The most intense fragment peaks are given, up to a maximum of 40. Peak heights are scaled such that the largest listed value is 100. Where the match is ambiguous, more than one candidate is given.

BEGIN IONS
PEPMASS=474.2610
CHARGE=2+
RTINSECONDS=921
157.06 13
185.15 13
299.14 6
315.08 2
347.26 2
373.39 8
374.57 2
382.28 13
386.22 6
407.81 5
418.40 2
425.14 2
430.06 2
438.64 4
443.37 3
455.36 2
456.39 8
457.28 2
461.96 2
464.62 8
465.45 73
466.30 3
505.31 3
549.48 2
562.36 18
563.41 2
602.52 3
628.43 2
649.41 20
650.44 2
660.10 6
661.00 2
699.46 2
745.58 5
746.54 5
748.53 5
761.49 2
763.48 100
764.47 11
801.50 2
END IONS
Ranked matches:
#1 AINSGSASLK, almost certain, 99%
Backbone bonds with an ion: 5 of 9
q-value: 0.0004
Observed mass: 946.507 Da
Order taken from the database: A1-I2, S6-A7, S8-K10
Ions assigned:
157.06 → a_2
185.15 → b_2
299.14 → b_3
347.26 → y_3
373.39 → y_8-H2O++
382.28 → y_8++
386.22 → b_4
443.37 → b_5
465.45 → precursor-H2O++
505.31 → y_5
562.36 → y_6
563.41 → y_6 isotope
649.41 → y_7
650.44 → y_7 isotope
746.54 → y_8-NH3
763.48 → y_8
764.47 → y_8 isotope

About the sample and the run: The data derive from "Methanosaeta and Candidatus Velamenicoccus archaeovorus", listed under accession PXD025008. Sample details: run type: fraction series; organism: Methanosaeta and Candidatus Velamenicoccus archaeovorus (enrichment culture); material: cells; medium: methanogenic medium with limonene as carbon source; fraction: gel slice 10. Enzyme: trypsin. MS/MS on LTQ Orbitrap Velos, fragmentation by CID. Expect fragment mass errors of up to 0.5 m/z.